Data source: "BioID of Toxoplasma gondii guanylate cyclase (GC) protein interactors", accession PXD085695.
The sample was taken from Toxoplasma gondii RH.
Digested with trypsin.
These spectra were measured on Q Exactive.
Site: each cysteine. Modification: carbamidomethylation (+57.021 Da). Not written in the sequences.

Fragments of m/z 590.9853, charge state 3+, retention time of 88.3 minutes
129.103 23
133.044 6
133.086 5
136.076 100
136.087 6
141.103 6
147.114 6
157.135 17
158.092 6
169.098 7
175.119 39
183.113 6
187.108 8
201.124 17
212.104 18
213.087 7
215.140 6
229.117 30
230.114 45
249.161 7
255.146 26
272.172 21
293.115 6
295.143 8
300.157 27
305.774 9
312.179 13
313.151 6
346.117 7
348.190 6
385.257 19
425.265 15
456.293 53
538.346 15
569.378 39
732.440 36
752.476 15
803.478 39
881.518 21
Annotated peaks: 175.119 [y1 +R], 272.172 [y2 +P], 385.257 [y3 +L], 456.293 [y4 +A], 569.378 [y5 +L], 732.440 [y6 +Y], 803.478 [y7 +A], 229.117 [b2 +LD], 300.157 [b3 +A], 158.092 [y1-NH3], 255.146 [y2-NH3], 201.124 [a2], 212.104 [int. PN], 213.087 [int. DP], 230.114 [int. TQ], 295.143 [int. PNT-H2O], 313.151 [int. PNT], 348.190 [int. AYL], 136.076 [immonium Y]
Putative IDs:
* LDALDPNTQAYLALPR (0.99)
Modified residues: none | Molecular formula: C79H127N21O25 | Calculated mass: 1769.9312 Da | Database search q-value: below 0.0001 | Residues the ladder does not order: L1-D2, L4-Q9